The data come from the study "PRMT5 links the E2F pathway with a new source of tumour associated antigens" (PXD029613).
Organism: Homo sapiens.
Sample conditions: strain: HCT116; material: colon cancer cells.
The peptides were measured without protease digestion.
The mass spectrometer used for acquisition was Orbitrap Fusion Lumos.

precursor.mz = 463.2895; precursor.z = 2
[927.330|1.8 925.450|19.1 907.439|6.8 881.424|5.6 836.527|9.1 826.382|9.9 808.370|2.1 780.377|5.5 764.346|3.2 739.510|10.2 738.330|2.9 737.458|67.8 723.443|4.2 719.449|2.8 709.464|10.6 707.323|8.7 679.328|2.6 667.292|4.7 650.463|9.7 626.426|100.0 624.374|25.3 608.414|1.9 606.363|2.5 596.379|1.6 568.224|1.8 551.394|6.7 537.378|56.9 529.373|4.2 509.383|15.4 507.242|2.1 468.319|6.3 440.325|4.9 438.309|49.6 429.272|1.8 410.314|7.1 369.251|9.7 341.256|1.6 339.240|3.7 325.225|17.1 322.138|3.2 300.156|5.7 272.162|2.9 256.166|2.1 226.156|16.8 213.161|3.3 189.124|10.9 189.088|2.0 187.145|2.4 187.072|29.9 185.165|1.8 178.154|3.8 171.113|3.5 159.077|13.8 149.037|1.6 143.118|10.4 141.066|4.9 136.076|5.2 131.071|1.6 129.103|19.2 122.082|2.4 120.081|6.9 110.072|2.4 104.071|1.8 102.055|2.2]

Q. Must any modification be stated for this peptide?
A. No reportable modification.

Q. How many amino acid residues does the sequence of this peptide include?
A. 9 amino acid residues.

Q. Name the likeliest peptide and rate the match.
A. GEIPKVLVA (confident)

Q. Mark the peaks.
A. 102.06 = imm E | 159.08 = a2 | 171.11 = y2-H2O | 185.17 = int(VL-CO) | 187.07 = b2 | 189.12 = y2 | 213.16 = int(VL) | 226.16 = int(PK) | 272.16 = a3 | 300.16 = b3 | 325.23 = int(PKV) | 339.24 = int(IPK) | 341.26 = int(KVL) | 438.31 = int(IPKV) | 440.33 = int(KVLV) | 529.37 = y5 | 537.38 = int(PKVLV) | 596.38 = a6 | 606.36 = b6-H2O | 624.37 = b6 | 626.43 = y6 | 709.46 = a7 | 719.45 = b7-H2O | 737.46 = b7 | 739.51 = y7 | 836.53 = b8

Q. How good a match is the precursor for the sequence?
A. The error is 0.0 ppm, given a calculated m/z of 463.2895.